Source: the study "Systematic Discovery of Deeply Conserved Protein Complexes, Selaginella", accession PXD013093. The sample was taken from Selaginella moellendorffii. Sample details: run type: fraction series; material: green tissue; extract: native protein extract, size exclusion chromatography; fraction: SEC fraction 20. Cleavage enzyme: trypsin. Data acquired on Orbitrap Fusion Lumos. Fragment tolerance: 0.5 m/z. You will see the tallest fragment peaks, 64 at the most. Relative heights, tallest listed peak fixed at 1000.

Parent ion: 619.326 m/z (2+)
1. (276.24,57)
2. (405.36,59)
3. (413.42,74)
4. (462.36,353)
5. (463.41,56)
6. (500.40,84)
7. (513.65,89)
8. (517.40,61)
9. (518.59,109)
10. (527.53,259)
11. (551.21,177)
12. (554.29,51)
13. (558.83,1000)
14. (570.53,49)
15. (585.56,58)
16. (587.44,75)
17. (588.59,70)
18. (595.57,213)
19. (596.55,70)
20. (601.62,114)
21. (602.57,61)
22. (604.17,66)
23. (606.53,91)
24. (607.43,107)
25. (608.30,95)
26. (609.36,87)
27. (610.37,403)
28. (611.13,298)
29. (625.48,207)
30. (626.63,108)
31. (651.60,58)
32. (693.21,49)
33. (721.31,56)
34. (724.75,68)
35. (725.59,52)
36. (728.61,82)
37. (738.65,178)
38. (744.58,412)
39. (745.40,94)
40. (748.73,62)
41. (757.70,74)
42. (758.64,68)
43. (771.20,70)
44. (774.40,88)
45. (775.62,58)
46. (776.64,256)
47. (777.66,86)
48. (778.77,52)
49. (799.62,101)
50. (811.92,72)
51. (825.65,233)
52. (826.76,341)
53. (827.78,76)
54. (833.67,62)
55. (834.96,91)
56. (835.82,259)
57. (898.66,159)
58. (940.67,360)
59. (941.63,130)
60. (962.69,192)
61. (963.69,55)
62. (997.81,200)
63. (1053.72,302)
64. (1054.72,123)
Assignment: ALLDSLYGTER
Assignment confidence: confident
Mods: none
Calculated mass: 1236.6350 Da
Explained intensity: 41%
Backbone bonds with an ion: 7 of 10
Measured neutral mass: 1236.637 Da
Order not shown by the fragments: A1-L2, T9-R11
Marked peaks: y3 405.36 | b4 413.42 | y4 462.36 | y4 M+1 463.41 | b5 500.40 | y9-H2O++ 518.59 | y9++ 527.53 | a6 585.56 | b6-H2O 595.57 | y5-H2O 607.43 | parent-H2O++ 610.37 | y5 625.48 | y5 M+1 626.63 | y6 738.65 | b7 776.64 | b7 M+1 777.66 | y7 825.65 | b8 833.67 | y8 940.67 | y8 M+1 941.63 | y9 1053.72 | y9 M+1 1054.72